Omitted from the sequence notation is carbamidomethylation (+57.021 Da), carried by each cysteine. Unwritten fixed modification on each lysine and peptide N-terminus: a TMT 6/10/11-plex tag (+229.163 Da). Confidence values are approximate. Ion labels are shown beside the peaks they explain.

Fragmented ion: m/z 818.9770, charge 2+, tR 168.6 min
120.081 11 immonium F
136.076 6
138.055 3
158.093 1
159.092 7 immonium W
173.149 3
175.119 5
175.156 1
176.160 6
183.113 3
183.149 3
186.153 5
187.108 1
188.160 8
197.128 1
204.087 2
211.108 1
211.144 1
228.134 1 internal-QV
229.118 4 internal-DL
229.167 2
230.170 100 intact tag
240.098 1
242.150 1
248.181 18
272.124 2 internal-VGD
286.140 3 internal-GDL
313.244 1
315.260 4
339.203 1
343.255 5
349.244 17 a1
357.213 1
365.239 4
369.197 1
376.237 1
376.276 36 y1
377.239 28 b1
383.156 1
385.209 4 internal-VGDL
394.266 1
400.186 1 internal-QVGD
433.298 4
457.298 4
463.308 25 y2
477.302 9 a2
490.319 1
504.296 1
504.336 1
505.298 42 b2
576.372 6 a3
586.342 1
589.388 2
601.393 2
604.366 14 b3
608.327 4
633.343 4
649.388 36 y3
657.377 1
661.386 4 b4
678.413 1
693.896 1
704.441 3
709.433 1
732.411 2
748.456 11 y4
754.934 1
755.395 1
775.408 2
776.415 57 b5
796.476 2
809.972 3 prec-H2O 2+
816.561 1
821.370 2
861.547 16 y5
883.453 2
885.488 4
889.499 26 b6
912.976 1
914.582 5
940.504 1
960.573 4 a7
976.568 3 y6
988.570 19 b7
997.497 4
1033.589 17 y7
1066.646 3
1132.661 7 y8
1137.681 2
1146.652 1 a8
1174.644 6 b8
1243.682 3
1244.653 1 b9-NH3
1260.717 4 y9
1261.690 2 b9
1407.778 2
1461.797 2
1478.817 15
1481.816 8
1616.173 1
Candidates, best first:
#1 FQVGDLVWSK (confidence 99%)
Calculated mass: 1635.9390 Da | Precursor mass error: +0.3 ppm | Cleavages seen: 9 of 9 | Protein: Histone-lysine N-methyltransferase NSD3 (NSD3, Q9BZ95) | Residues: 268-277 | Residues the ladder does not order: none

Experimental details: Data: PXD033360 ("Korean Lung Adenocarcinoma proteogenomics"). The sample is from Homo sapiens. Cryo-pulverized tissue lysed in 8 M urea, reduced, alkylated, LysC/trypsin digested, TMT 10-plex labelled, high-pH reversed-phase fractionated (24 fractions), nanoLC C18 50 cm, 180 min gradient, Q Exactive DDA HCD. Conditions of this sample: material: lung tissue; clinical group: never-smoker lung adenocarcinoma without EGFR or ALK alteration; extract: tryptic peptides, high-pH reversed-phase fraction, global proteome; fraction: 22. Digestion protease: trypsin. The mass spectrometer used was Q Exactive, with HCD as the fragmentation method.